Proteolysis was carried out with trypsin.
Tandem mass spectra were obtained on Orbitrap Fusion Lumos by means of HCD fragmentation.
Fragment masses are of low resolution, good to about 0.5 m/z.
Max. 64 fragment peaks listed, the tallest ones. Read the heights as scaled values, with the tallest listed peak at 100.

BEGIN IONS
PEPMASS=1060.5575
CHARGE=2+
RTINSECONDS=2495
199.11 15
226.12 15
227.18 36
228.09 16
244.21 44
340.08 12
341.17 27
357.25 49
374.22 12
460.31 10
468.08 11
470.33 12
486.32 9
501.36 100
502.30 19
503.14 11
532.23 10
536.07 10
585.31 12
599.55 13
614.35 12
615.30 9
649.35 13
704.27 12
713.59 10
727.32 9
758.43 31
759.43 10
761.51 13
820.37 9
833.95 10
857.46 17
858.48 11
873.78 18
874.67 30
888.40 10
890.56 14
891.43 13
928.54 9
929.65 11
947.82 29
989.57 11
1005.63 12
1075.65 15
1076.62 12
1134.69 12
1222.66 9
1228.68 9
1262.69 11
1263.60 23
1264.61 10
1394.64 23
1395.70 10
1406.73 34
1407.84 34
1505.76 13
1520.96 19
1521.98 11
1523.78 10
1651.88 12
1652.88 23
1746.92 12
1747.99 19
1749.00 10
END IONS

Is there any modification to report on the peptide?
None to report.

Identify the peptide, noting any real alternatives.
ILFPENPSFFAVGSIPQEK
Match probability: 0.99

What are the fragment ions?
199.11  a2
227.18  b2
374.22  b3
501.36  y4
502.30  y4 iso1
614.35  y5
758.43  y7
759.43  y7 iso1
857.46  y8
858.48  y8 iso1
928.54  y9
1075.65  y10
1076.62  y10 iso1
1222.66  y11
1263.60  b11
1264.61  b11 iso1
1406.73  y13
1407.84  y13 iso1
1746.92  y16